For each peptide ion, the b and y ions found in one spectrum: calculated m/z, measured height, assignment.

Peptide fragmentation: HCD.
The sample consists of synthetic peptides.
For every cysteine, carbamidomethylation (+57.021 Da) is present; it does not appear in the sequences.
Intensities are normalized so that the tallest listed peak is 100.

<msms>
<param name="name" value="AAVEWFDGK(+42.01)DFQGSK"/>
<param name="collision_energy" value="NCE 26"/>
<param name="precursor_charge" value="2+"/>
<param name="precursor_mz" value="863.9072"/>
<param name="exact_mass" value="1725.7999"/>
<MZ>143.081 147.113 234.145 242.150 291.166 371.193 419.225 512.241 557.272 566.293 585.775 678.815 681.320 704.340 743.336 792.870 819.367 851.426 876.389 908.447 1023.474 1046.494 1161.521 1170.543 1308.589 1356.622 1436.648 1485.664 1584.733</MZ>
<height>7 4 5 26 23 31 9 6 23 16 4 19 25 12 7 9 5 6 1 45 68 3 3 100 1 54 2 21 1</height>
<ion>"b2" "y1" "y2" "b3" "y3" "b4" "y4" "y9++" "b5" "y5" "y10++" "y11++" "y6" "b6" "y12++" "y13++" "b7" "y7" "b8" "y8" "y9" "b9" "b10" "y10" "b11" "y11" "b12" "y12" "y13"</ion>
</msms>

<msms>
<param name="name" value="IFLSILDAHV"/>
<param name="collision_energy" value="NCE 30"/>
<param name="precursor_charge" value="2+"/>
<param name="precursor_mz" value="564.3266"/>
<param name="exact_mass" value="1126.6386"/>
<MZ>118.086 255.145 261.160 326.182 374.244 441.209 461.276 554.293 667.377 754.409 867.493 1014.562</MZ>
<height>11 28 100 21 9 16 4 30 20 62 85 20</height>
<ion>"y1" "y2" "b2" "y3" "b3" "y4" "b4" "y5" "y6" "y7" "y8" "y9"</ion>
</msms>

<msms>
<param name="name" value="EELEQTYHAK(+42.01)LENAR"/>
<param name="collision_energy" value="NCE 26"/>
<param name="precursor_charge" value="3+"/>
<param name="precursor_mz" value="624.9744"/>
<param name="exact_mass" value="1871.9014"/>
<MZ>175.119 259.092 360.199 372.177 422.238 489.242 490.767 572.299 602.326 622.823 686.852 751.373 772.431 807.915 843.468 872.437 980.527 1143.591 1244.638</MZ>
<height>2 21 5 4 2 11 19 30 13 71 81 100 8 85 13 5 7 2 1</height>
<ion>"y1" "b2" "y3" "b3" "y7++" "y4" "y8++" "y9++" "y5" "y10++" "y11++" "y12++" "y6" "y13++" "y7" "y14++" "y8" "y9" "y10"</ion>
</msms>

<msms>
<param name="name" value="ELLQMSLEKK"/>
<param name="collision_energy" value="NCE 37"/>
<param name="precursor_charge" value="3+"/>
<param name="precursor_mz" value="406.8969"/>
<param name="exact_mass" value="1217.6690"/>
<MZ>147.113 243.134 259.171 275.208 302.687 356.218 368.207 404.250 517.334 604.366 735.407 863.466</MZ>
<height>71 30 3 100 12 2 3 44 32 95 51 7</height>
<ion>"y1" "b2" "y4++" "y2" "y5++" "b3" "y6++" "y3" "y4" "y5" "y6" "y7"</ion>
</msms>

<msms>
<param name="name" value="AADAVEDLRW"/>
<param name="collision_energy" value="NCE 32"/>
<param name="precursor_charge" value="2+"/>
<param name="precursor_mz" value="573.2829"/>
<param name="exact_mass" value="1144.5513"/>
<MZ>143.081 205.097 258.108 329.146 361.198 428.214 474.282 589.309 718.352 817.420 888.457 941.469 1003.484 1074.521</MZ>
<height>32 14 75 36 8 6 65 30 100 70 38 7 60 5</height>
<ion>"b2" "y1" "b3" "b4" "y2" "b5" "y3" "y4" "y5" "y6" "y7" "b9" "y8" "y9"</ion>
</msms>

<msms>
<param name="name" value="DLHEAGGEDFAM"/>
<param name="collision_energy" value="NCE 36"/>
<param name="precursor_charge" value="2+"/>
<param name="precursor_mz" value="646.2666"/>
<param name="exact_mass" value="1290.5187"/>
<MZ>150.058 221.095 229.118 366.177 405.175 462.688 495.220 536.223 566.257 623.278 680.300 809.342 924.369 1071.438 1142.475</MZ>
<height>100 51 2 35 7 17 41 2 33 16 13 22 91 18 6</height>
<ion>"y1" "y2" "b2" "b3" "b8++" "b9++" "b4" "b10++" "b5" "b6" "b7" "b8" "b9" "b10" "b11"</ion>
</msms>

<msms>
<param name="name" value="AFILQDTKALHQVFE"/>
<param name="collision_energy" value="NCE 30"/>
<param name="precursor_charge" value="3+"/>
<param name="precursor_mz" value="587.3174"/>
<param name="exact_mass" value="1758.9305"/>
<MZ>148.060 219.113 295.129 332.197 394.197 445.281 522.256 536.793 551.319 594.306 619.848 658.336 659.315 683.878 688.366 714.878 733.412 771.420 843.436 844.954 971.531 988.546 1072.579 1187.605 1315.664</MZ>
<height>55 100 54 31 4 4 8 8 3 5 5 24 14 23 2 59 8 53 8 6 4 3 6 10 4</height>
<ion>"y1" "b2" "y2" "b3" "y3" "b4" "y4" "y9++" "b10++" "y10++" "b11++" "y11++" "y5" "b12++" "b6" "y12++" "b13++" "y13++" "y7" "y14++" "y8" "b9" "y9" "y10" "y11"</ion>
</msms>

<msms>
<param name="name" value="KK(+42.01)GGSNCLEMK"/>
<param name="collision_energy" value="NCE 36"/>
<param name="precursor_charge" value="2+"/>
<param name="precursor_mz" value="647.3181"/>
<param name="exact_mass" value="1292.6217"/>
<MZ>147.113 278.153 299.208 307.666 387.682 407.196 520.280 614.326 680.311 774.356 881.386 887.440 938.407 995.428 1016.483 1147.523 1165.534</MZ>
<height>100 59 41 12 18 12 12 18 12 29 12 12 12 65 24 6 35</height>
<ion>"y1" "y2" "b2" "b6++" "b7++" "y3" "y4" "b6" "y5" "b7" "y7" "b8" "y8" "y9" "b9" "b10" "y10"</ion>
</msms>

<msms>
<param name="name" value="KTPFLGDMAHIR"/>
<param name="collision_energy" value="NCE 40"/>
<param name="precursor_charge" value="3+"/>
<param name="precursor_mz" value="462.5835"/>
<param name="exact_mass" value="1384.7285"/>
<MZ>175.119 213.135 230.150 248.653 288.203 314.173 371.687 400.198 425.262 456.740 474.271 496.299 627.340 742.366 759.404 799.388 912.472 1059.540</MZ>
<height>100 5 5 5 31 5 3 3 20 5 3 21 33 10 3 52 34 16</height>
<ion>"y1" "y3++" "b2" "y4++" "y2" "y5++" "y6++" "y7++" "y3" "y8++" "b4" "y4" "y5" "y6" "b7" "y7" "y8" "y9"</ion>
</msms>

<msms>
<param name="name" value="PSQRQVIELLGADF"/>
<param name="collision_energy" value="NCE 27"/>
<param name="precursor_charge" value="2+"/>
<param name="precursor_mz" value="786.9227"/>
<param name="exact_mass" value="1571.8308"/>
<MZ>166.086 185.092 281.113 313.151 352.150 405.235 409.172 469.252 469.756 522.256 526.298 582.840 611.351 635.340 646.870 696.379 704.383 764.383 809.463 877.467 938.505 1051.589 1164.674 1221.695 1292.732 1407.759</MZ>
<height>11 2 33 2 4 6 12 3 63 18 100 26 41 8 16 16 52 5 30 2 36 41 36 8 9 3</height>
<ion>"y1" "b2" "y2" "b3" "y3" "b7++" "y4" "b4" "b8++" "y5" "b9++" "b10++" "b11++" "y6" "b12++" "b6" "b13++" "y7" "b7" "y8" "b8" "b9" "b10" "b11" "b12" "b13"</ion>
</msms>

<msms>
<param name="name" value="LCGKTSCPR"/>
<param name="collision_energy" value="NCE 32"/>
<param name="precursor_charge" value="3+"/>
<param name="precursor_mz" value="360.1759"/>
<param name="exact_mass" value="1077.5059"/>
<MZ>175.119 272.172 374.692 432.202 483.218 519.234 620.282 748.377 805.398</MZ>
<height>49 20 7 12 15 47 100 18 12</height>
<ion>"y1" "y2" "y6++" "y3" "y8++" "y4" "y5" "y6" "y7"</ion>
</msms>

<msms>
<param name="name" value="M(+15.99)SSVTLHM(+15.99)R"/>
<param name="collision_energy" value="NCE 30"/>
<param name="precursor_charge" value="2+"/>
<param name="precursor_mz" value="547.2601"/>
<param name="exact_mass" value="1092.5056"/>
<MZ>175.119 235.075 322.107 322.154 386.710 430.226 459.213 572.297 673.345 772.413 859.445 946.477</MZ>
<height>28 100 10 14 8 13 61 36 73 41 76 26</height>
<ion>"y1" "b2" "b3" "y2" "y6++" "y7++" "y3" "y4" "y5" "y6" "y7" "y8"</ion>
</msms>